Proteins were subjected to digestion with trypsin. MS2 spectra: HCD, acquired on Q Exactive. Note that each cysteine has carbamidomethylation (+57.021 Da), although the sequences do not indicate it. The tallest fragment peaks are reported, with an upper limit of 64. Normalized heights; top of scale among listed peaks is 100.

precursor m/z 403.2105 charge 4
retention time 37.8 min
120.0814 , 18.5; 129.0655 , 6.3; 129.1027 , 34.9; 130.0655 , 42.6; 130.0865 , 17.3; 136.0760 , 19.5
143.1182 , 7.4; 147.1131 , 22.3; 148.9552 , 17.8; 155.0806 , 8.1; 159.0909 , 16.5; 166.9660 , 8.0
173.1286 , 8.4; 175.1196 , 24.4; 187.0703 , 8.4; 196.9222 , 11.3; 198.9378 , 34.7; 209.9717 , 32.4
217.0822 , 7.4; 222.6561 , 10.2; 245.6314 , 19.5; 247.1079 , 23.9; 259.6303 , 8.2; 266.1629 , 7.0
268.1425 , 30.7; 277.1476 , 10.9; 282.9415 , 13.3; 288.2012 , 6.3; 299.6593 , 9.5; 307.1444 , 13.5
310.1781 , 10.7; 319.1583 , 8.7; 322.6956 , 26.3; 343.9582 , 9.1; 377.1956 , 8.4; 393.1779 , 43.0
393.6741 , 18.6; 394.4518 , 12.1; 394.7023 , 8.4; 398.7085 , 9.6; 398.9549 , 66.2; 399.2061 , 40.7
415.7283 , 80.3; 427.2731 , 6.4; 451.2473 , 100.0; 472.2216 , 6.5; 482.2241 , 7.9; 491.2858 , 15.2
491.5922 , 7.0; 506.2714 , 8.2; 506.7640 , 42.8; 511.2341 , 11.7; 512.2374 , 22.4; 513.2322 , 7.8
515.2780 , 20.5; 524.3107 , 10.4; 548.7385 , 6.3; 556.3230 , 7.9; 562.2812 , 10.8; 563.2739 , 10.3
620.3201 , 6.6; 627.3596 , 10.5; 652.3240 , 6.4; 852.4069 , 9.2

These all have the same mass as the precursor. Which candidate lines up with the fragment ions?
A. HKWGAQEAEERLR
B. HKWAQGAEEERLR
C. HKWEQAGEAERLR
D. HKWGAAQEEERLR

(C)
Ion types: b and y; matched: 5 for A, 5 for B, 9 for C and 5 for D.

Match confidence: secure
Peak annotations: immonium W at 159.0909; y1 at 175.1196; y3++ at 222.6561; b2 at 266.1629; y2 at 288.2012; y5++ at 322.6956; prec-H2O++++ at 398.7085; prec-NH3++++ at 398.9549; prec-NH3++++ isotope at 399.2061; y7++ at 415.7283; y3-NH3 at 427.2731; y8++ at 451.2473; y12+++ at 491.5922; y9-H2O++ at 506.2714; y9-NH3++ at 506.7640; y9++ at 515.2780; y4-NH3 at 556.3230; b4-H2O at 563.2739; y5-NH3 at 627.3596